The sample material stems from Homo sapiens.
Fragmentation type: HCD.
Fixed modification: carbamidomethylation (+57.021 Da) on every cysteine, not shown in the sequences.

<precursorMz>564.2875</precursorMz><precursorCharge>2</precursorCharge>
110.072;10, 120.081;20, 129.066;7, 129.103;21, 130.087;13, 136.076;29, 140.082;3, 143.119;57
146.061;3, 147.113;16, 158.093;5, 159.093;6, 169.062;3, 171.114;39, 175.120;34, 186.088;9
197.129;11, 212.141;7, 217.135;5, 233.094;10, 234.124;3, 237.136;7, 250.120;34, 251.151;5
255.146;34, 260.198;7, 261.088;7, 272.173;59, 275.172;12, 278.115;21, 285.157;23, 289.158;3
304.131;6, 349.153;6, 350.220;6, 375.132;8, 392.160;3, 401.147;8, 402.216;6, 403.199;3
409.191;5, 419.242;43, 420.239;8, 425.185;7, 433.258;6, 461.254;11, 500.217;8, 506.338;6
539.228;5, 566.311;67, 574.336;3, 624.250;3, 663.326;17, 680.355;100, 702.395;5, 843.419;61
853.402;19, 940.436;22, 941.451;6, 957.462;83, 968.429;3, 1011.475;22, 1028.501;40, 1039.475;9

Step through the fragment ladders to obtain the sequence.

Given a precursor m/z of 564.2875 and a charge of 2+, the neutral mass equals 1126.560 Da.

Starting from water plus a proton (19.018), the y series reads from the C-terminus:
y1 175.120: +156.102 = R
y2 272.173: +97.053 = P
y3 419.242: +147.069 = F
y4 566.311: +147.069 = F
y5 680.355: +114.044 = N
y6 843.419: +163.064 = Y
y7 957.462: +114.043 = N
y8 1028.501: +71.039 = A
What is left from the last y ion to MH+: 99.07 = V

b ladder from the N-terminus, baseline proton = 1.007:
b2 171.114: +170.107 = possibly A + V, or G + L/I (order not shown)
b3 285.157: +114.043 = N

The matched peptide reads VANYNFFPR and has a calculated mass of 1126.556 Da.

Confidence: 99%
Assigned peaks: 680.36 y5, 957.46 y7, 566.31 y4, 843.42 y6, 272.17 y2, 143.12 a2, 419.24 y3, 1028.50 y8, 171.11 b2, 255.15 y2-NH3, 250.12 NY-CO internal, 175.12 y1, 136.08 imm Y, 285.16 b3, 1011.48 y8-NH3, 940.44 y7-NH3, 278.12 NY internal, 120.08 imm F, 663.33 y5-NH3, 186.09 AN internal, 425.19 YNF internal, 402.22 y3-NH3, 349.15 ANY internal, 158.09 y1-NH3, 539.23 NYNF internal, 409.19 NFF internal, 392.16 NYN internal